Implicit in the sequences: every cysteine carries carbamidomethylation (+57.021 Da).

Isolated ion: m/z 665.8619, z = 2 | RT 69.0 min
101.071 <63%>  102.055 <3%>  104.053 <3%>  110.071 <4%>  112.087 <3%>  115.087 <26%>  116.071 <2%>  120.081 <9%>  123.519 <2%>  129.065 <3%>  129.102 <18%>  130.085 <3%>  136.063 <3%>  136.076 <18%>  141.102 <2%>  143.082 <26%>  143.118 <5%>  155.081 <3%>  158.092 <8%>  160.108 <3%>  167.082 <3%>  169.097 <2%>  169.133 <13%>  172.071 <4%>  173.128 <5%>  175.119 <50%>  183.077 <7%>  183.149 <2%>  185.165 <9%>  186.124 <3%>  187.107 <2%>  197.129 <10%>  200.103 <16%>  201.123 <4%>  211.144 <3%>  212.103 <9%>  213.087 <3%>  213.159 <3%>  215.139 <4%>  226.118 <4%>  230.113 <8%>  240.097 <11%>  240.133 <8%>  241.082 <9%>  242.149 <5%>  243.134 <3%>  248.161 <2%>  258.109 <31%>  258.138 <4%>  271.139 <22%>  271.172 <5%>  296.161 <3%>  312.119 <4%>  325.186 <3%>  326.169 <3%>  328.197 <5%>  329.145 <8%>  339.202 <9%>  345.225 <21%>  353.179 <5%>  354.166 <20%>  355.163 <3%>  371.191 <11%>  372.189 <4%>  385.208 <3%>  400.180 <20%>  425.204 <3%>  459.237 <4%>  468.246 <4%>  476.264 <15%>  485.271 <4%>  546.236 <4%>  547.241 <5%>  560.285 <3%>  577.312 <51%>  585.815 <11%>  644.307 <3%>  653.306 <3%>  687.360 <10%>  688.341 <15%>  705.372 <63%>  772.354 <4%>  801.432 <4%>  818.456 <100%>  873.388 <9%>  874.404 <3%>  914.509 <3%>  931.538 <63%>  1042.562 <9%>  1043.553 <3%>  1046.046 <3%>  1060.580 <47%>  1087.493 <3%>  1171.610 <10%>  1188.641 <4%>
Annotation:
175.119	y1
345.225	y3
476.264	y4
577.312	y5
705.372	y6
818.456	y7
931.538	y8
1060.580	y9
1188.641	y10
143.082	b2
271.139	b3
400.180	b4
158.092	y1-NH3
328.197	y3-NH3
459.237	y4-NH3
560.285	y5-NH3
687.360	y6-H2O
688.341	y6-NH3
801.432	y7-NH3
914.509	y8-NH3
1042.562	y9-H2O
1043.553	y9-NH3
1171.610	y10-NH3
585.815	y10-H2O++
115.087	a2
372.189	a4
200.103	int AQ
212.103	int QT-H2O
215.139	int EL-CO
230.113	int QT
240.097	int QE-H2O
242.149	int LQ
243.134	int EL
258.109	int QE
329.145	int AQE
353.179	int QEL-H2O
371.191	int QEL
101.071	immonium Q
102.055	immonium E
104.053	immonium M
112.087	immonium R-NH3
Likeliest peptide: AAQELLQTMGLR [confident]
Modifications: none; Theoretical neutral mass: 1329.7075 Da; Mass error: +1.3 ppm; Intensity explained: 74%; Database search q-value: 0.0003; Protein: 4-hydroxy-3-methylbut-2-en-1-yl diphosphate synthase (flavodoxin) (ispG, A0A1I7NQ51); Precursor neutral mass: 1329.709 Da

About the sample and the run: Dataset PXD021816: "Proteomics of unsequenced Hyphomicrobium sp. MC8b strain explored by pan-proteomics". Sample source (organism): Hyphomicrobium sp. MC8b. Recorded for this sample: strain: MC8b; material: cells; medium: mineral minimal medium; time: exponential phase; genome: PRJEB40967. Proteins were subjected to digestion with trypsin. The mass spectrometer was Q Exactive HF.